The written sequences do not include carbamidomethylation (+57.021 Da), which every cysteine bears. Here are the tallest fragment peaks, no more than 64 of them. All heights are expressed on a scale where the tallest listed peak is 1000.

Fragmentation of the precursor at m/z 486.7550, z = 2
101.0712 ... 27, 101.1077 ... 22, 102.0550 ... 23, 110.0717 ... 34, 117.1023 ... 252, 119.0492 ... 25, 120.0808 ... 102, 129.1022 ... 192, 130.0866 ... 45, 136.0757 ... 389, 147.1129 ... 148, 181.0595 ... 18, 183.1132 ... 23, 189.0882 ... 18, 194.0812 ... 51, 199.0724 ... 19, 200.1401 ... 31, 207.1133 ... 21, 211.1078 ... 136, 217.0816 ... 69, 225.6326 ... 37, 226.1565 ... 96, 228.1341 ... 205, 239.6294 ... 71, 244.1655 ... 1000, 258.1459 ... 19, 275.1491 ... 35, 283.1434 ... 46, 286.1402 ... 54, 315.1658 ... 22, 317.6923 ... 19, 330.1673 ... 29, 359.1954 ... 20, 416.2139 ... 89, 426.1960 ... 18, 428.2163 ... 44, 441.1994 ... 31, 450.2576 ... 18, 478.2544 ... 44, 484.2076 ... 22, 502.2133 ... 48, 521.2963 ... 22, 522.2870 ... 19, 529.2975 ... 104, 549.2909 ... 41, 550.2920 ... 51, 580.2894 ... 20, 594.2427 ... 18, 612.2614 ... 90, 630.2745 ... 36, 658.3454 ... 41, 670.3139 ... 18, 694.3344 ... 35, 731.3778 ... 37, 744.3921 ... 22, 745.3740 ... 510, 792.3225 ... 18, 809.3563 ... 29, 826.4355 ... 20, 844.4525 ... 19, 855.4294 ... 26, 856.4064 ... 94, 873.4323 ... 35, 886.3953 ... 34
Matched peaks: 147.1129 y1 +K; 244.1655 y2 +P; 359.1954 y3 +N[Deamidated]; 416.2139 y4 +G; 529.2975 y5 +L; 658.3454 y6 +E; 745.3740 y7 +S; 873.4323 y8 +Q; 228.1341 b2 +VQ; 315.1658 b3 +S; 129.1022 y1-H2O; 130.0866 y1-NH3; 226.1565 y2-H2O; 856.4064 y8-NH3; 428.2163 y8-H2O 2+; 211.1078 b2-NH3; 426.1960 b4-H2O; 200.1401 a2; 189.0882 int. SE-CO; 199.0724 int. SE-H2O; 217.0816 int. SE; 286.1402 int. LGN[Deamidated]; 330.1673 int. SEL; 101.0712 Q immonium; 101.1077 K immonium; 102.0550 E immonium
Ranked matches:
- VQSELGN[Deamidated]PK (confidence 99%)
Elemental formula: C41H69N11O16
Theoretical neutral mass: 971.4924 Da
Precursor error: +3.2 ppm
Explained intensity: 62%
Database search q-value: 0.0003
Protein: ATP synthase subunit 4, mitochondrial (ATP4, P05626)
Protein positions: 215-223

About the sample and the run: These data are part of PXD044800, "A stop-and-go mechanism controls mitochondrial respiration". Sample: Saccharomyces cerevisiae. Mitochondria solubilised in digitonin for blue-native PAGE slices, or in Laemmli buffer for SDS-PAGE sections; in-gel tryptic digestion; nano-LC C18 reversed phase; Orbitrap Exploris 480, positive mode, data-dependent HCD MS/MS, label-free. Experimental condition: material: mitochondria. The protease used was trypsin. The experiment used Orbitrap Exploris 480 as its mass spectrometer.